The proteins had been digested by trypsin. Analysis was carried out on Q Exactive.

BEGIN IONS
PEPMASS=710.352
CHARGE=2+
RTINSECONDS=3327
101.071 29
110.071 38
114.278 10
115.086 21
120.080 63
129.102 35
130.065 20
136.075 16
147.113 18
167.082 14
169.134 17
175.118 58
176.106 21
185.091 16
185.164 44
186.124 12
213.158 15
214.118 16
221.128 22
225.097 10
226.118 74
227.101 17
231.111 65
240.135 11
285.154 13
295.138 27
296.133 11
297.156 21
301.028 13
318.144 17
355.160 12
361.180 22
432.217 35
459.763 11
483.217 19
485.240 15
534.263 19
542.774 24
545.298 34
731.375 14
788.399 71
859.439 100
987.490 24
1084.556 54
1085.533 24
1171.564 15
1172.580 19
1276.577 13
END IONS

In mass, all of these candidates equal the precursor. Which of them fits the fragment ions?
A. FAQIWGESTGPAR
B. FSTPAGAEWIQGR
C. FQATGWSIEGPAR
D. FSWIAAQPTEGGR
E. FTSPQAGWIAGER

FTSPQAGWIAGER, labeled E.

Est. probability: 99%
Fragment assignments: y1 175.118, y3 361.180, y4 432.217, y5 545.298, y6 731.375, y7 788.399, y8 859.439, y9 987.490, y10 1084.556, y10++ 542.774, y11 1171.564, y9-H2O++ 485.240, y10-NH3++ 534.263, b2-H2O 231.111, b3-H2O 318.144, a2 221.128, internal SP-H2O 167.082, internal SP 185.091, internal PQ 226.118, internal PQA 297.156, immonium Q 101.071, immonium F 120.080